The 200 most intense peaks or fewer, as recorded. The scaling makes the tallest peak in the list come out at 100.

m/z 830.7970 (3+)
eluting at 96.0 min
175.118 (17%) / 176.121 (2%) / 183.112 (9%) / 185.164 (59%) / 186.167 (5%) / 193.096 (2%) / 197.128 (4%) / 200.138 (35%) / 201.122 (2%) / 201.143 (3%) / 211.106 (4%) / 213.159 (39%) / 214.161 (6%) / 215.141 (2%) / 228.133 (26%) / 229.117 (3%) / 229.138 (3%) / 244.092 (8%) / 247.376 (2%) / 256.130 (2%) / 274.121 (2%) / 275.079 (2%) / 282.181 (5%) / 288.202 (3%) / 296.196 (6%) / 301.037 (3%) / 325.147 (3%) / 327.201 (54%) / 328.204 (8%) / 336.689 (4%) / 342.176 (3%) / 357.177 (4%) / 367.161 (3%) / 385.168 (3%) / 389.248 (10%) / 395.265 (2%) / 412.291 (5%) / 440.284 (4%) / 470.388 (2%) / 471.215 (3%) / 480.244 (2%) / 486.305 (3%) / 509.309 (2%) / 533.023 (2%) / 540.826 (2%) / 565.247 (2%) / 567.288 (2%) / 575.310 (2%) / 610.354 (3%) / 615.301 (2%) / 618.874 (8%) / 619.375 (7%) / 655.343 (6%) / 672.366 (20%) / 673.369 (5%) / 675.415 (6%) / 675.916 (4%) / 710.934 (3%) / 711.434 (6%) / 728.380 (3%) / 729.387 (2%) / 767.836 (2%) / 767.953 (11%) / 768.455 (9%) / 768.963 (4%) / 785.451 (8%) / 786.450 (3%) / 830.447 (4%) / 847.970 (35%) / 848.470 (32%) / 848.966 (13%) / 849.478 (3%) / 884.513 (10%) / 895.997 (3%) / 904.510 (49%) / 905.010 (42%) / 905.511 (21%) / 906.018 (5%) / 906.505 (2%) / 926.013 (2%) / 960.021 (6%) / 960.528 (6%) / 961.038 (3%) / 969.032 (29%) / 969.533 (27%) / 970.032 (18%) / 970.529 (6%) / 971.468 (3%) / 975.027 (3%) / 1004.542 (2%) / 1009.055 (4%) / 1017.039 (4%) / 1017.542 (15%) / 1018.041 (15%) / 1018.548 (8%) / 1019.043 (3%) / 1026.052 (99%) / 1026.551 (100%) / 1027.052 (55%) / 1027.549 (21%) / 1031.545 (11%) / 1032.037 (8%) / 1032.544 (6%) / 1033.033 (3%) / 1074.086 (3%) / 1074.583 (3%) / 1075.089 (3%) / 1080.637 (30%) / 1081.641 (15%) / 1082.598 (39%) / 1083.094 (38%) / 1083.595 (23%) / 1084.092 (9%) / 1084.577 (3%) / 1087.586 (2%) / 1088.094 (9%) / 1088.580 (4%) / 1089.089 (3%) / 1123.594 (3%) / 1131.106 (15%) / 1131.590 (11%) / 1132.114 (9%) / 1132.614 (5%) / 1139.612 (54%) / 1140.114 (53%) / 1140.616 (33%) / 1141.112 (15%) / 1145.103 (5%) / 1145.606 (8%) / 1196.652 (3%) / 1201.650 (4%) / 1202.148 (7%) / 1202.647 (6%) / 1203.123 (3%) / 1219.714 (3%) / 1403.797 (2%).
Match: VLNINELC[+57.0215]NALRPVVLPGETIR, 99%
Modifications: carbamidomethylation on C8 | Formula: C109H188N32O32S | Monoisotopic mass: 2489.3788 Da | Error: -3.9 ppm | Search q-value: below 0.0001 | Neutral mass: 2489.369 Da | Order not shown by the fragments: V1-L2, P13-V14, G18-E19
Interpreted peaks: y1+ 175.118, y1+ isotope 176.121, a2+ 185.164, a2+ isotope 186.167, internal PV 197.128, internal LN-CO 200.138, internal LN-CO isotope 201.143, b2+ 213.159, b2+ isotope 214.161, internal LN 228.133, internal LN isotope 229.138, internal NE 244.092, internal LC[+57.0215] 274.121, internal C[+57.0215]N 275.079, y2+ 288.202, internal PVV 296.196, b3+ 327.201, b3+ isotope 328.204, y6++ 336.689, internal NIN 342.176, internal INE 357.177, internal PGET 385.168, y3+ 389.248, a4+ 412.291, b4+ 440.284, internal NINE 471.215, y10++ 540.826, y5+ 575.310, y11-NH3++ 610.354, y11++ 618.874, y11++ isotope 619.375, y6-NH3+ 655.343, y6+ 672.366, y6+ isotope 673.369, y12++ 675.415, y12++ isotope 675.916, y13++ 710.934, y14++ 767.953, y14++ isotope 768.455, y14++ 2nd isotope 768.963, y7+ 785.451, y7+ isotope 786.450, y15++ 847.970, y15++ isotope 848.470, y15++ 2nd isotope 848.966, y8+ 884.513, y16-NH3++ 895.997, y16++ 904.510, y16++ isotope 905.010, y16++ 2nd isotope 905.511, y16++ 3rd isotope 906.018, y17-H2O++ 960.021, y17-H2O++ isotope 960.528, y17-H2O++ 2nd isotope 961.038, y17++ 969.032, y17++ isotope 969.533, y17++ 2nd isotope 970.032, y17++ 3rd isotope 970.529, y18-H2O++ 1017.039, y18-NH3++ 1017.542, y18-NH3++ isotope 1018.041, y18-NH3++ 2nd isotope 1018.548, y18-NH3++ 3rd isotope 1019.043, y18++ 1026.052, y18++ isotope 1026.551, y18++ 2nd isotope 1027.052, y18++ 3rd isotope 1027.549, y19-NH3++ 1074.086, y19-NH3++ isotope 1074.583, y19-NH3++ 2nd isotope 1075.089, y10+ 1080.637, y10+ isotope 1081.641, y19++ 1082.598, y19++ isotope 1083.094, y19++ 2nd isotope 1083.595, y19++ 3rd isotope 1084.092, y20-NH3++ 1131.106, y20++ 1139.612, y20++ isotope 1140.114, y20++ 2nd isotope 1140.616, y20++ 3rd isotope 1141.112, y11-NH3+ 1219.714

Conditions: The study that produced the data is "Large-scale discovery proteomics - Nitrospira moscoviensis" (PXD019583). The sample originates from Nitrospira moscoviensis. Digest: trypsin. The instrument used was Q Exactive.